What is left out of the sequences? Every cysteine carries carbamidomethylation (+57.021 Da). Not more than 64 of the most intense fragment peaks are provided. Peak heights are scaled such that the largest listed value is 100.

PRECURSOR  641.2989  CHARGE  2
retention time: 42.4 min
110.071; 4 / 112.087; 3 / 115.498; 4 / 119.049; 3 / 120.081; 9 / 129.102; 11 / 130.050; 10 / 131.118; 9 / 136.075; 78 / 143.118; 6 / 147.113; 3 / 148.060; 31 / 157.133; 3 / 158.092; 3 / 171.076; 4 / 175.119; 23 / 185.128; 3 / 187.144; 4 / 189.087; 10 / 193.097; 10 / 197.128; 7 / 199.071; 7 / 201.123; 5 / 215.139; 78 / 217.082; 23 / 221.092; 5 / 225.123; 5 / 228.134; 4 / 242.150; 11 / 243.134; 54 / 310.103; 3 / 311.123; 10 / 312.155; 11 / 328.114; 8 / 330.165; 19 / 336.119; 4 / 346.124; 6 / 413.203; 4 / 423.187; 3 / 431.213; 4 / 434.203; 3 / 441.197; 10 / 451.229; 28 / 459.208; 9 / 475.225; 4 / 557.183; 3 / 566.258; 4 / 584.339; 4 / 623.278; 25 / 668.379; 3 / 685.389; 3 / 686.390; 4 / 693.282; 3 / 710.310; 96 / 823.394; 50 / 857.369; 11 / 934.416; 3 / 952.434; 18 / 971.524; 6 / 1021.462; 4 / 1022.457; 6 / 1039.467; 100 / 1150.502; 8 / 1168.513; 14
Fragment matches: y1 +R = 175.119 | y3 +FE = 451.229 | y4 +D = 566.258 | y5 +G = 623.278 | y6 +S = 710.310 | y7 +I = 823.394 | y8 +E = 952.434 | y9 +S = 1039.467 | y10 +E = 1168.513 | b2 +LE = 243.134 | b3 +S = 330.165 | b4 +E = 459.208 | y1-NH3 = 158.092 | y3-NH3 = 434.203 | y6-NH3 = 693.282 | y9-H2O = 1021.462 | y10-H2O = 1150.502 | b2-H2O = 225.123 | b3-H2O = 312.155 | b4-H2O = 441.197 | a2 = 215.139 | a4 = 431.213 | internal ES-CO = 189.087 | internal ES-H2O = 199.071 | internal IS = 201.123 | internal ES = 217.082 | internal ESE-H2O = 328.114 | internal ESE = 346.124 | immonium R-NH3 = 112.087 | immonium F = 120.081 | y9-H2O iso1 = 1022.457
Peptide call: LESEISGDFER
Confidence: 80%
Could also be: LESELSGDFER (20%)
Precursor neutral mass: 1280.583 Da

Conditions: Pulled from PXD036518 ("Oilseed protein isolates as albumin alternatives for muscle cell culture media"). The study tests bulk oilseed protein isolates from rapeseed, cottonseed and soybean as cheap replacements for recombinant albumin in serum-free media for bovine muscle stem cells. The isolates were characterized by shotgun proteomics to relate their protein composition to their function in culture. Sample conditions: organism: Glycine max; material: soybean protein isolate; extract: alkaline extraction, acid precipitation, soluble at pH 7.2, ultrafiltration 3 kDa. Digest: trypsin. Mass spectrometer Orbitrap Exploris 480, fragmentation HCD.